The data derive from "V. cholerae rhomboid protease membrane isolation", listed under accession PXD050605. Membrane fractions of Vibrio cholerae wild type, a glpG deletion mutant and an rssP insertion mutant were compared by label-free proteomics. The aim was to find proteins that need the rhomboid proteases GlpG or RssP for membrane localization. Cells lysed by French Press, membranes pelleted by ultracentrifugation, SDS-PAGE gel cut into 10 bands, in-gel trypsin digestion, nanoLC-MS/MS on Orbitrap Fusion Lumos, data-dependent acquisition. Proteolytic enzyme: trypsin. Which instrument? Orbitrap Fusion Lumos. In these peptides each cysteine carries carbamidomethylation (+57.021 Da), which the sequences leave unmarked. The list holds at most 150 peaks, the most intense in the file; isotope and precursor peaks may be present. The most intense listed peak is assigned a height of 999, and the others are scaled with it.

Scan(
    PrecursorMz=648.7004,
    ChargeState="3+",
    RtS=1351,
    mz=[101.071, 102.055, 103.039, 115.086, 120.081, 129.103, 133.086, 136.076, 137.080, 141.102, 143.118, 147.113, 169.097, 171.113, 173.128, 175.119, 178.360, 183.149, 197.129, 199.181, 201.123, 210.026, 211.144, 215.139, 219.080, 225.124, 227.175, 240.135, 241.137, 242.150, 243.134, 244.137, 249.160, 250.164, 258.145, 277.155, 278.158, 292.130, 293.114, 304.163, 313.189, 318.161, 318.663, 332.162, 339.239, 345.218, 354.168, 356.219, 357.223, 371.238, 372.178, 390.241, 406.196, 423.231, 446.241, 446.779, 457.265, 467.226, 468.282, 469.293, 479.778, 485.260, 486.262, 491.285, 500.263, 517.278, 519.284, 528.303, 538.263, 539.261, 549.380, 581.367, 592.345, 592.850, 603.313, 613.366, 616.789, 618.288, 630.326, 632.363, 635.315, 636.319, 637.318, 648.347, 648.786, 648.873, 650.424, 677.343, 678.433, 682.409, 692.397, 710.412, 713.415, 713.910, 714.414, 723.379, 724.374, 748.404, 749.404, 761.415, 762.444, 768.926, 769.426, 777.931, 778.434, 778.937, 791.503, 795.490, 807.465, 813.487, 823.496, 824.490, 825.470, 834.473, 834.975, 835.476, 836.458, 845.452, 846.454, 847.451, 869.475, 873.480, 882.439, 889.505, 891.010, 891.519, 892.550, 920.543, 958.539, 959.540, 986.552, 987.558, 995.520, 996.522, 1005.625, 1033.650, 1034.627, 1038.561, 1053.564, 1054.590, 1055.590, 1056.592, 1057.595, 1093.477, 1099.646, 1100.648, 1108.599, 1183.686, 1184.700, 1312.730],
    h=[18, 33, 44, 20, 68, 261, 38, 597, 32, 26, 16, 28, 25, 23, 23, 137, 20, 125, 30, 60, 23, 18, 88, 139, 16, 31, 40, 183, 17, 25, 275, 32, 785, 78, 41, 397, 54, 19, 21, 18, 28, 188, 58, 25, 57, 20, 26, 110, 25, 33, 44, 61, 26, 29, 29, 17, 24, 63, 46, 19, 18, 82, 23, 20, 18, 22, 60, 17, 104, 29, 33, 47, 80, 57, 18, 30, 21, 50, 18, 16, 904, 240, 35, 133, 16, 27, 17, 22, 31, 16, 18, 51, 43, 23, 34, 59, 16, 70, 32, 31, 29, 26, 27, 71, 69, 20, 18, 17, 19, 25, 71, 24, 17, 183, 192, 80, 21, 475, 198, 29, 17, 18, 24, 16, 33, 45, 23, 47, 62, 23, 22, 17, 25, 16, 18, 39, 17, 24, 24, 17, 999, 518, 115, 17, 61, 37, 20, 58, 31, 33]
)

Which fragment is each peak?
175.119  y1
304.163  y2
467.226  y3
538.263  y4
635.315  y5
318.161  y5^2
748.404  y6
845.452  y7
423.231  y7^2
958.539  y8
479.778  y8^2
1055.590  y9
528.303  y9^2
1183.686  y10
592.345  y10^2
1312.730  y11
713.415  y12^2
777.931  y13^2
834.473  y14^2
891.010  y15^2
277.155  b2
390.241  b3
519.284  b4
632.363  b5
761.415  b6
889.505  b7
986.552  b8
1099.646  b9
618.288  y5-NH3
1038.561  y9-NH3
768.926  y13-H2O^2
769.426  y13-NH3^2
825.470  y14-H2O^2
249.160  a2
491.285  a4
141.102  internal PA-CO
169.097  internal PA
183.149  internal PL-CO
199.181  internal LL-CO
211.144  internal PL
225.124  internal LE-H2O
227.175  internal LL
240.135  internal EK-H2O
243.134  internal LE
258.145  internal EK
293.114  internal YE
332.162  internal PAY
339.239  internal KPL
354.168  internal ELE-H2O
356.219  internal LLE
372.178  internal ELE
468.282  internal LEKP
485.260  internal LELE
102.055  imm. E
136.076  imm. Y
137.080  imm. Y M+1
241.137  internal EK-H2O M+1
244.137  internal LE M+1
250.164  a2 M+1
278.158  b2 M+1
318.663  y5^2 M+1
357.223  internal LLE M+1
486.262  internal LELE M+1
592.850  y10^2 M+1
636.319  y5 M+1
637.318  y5 M+2
713.910  y12^2 M+1
714.414  y12^2 M+2
749.404  y6 M+1
778.434  y13^2 M+1
778.937  y13^2 M+2
834.975  y14^2 M+1
835.476  y14^2 M+2
846.454  y7 M+1
847.451  y7 M+2
891.519  y15^2 M+1
959.540  y8 M+1
987.558  b8 M+1
1056.592  y9 M+1
1057.595  y9 M+2
1100.648  b9 M+1
1184.700  y10 M+1

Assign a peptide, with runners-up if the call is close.
1. YLLELEKPLPLPAYER | confident
Likely co-fragmented peptide: LTATTHADAILLGLQYSR/3 at m/z 648.69, with b2 215.139, y6 723.379, y7 836.458, b9 882.439, b10 995.520, b11 1108.599